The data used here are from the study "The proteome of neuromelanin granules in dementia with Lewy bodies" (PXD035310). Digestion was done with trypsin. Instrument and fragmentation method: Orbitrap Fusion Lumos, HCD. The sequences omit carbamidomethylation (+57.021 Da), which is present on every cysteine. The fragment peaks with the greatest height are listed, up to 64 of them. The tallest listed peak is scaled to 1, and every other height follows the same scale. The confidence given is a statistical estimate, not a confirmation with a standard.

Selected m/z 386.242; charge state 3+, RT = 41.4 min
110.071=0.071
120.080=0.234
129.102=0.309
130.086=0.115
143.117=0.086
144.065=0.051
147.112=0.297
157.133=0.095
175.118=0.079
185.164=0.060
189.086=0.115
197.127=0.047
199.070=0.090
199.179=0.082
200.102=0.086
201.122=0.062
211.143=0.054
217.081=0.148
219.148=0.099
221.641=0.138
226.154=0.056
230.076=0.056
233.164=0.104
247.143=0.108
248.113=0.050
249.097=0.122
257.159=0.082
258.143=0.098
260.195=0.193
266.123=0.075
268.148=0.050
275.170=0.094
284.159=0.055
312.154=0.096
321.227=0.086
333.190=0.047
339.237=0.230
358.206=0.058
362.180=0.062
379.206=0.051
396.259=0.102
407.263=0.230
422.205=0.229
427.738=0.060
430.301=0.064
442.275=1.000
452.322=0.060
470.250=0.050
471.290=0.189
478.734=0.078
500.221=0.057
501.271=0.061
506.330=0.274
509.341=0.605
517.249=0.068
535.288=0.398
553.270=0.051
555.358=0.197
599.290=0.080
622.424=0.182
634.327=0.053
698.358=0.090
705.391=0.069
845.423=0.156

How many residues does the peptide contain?
A total of 10 residues.

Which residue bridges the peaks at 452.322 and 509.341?
The distance between the peaks is 57.019, which fits the residue mass of glycine (G), 57.021.

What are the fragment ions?
y1 (147.112) | y2 (275.170) | y3 (422.205) | y4 (535.288) | y4²⁺ (268.148) | y6 (705.391) | b2 (226.154) | b3 (339.237) | b4 (452.322) | b5 (509.341) | b6 (622.424) | y1-H2O (129.102) | y1-NH3 (130.086) | y2-H2O (257.159) | y2-NH3 (258.143) | y3-CH4SO (358.206) | y4-CH4SO (471.290) | b3-H2O (321.227)

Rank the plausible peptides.
1. KPIIGILM[Oxidation]QK	very strong, 99%

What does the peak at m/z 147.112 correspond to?
Peak m/z 147.112 -> y1: the last residue (K), charge 1+.

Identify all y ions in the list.
y1, y2, y3, y4 and y6.

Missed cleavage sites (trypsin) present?
It has none.

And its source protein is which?
Gamma-glutamyl hydrolase (GGH, Q92820), residues 33 to 42.